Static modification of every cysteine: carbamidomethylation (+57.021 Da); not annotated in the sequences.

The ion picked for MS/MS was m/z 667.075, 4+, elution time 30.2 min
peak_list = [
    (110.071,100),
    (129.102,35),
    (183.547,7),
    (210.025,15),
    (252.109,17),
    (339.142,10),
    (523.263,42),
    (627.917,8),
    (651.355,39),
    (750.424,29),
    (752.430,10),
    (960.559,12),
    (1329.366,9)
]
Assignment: HNSYTCEATHKTSTSPIVKSFNR (90%)
Chemical formula: C113H177N35O38S
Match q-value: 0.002
Precursor neutral mass: 2664.271 Da
Marked peaks: 110.071 is immonium H | 252.109 is b2 | 339.142 is b3 | 523.263 is y4 | 651.355 is y5 | 750.424 is y6 | 960.559 is y8

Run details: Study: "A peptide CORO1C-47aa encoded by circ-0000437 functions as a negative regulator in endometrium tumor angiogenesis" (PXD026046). Source species: Homo sapiens. Experimental condition: strain: HEC-1-B; material: cells; treatment: IgG control immunoprecipitation. Enzyme used for proteolysis: trypsin. The fragmentation method was HCD, and the measurements were made on LTQ Orbitrap Elite.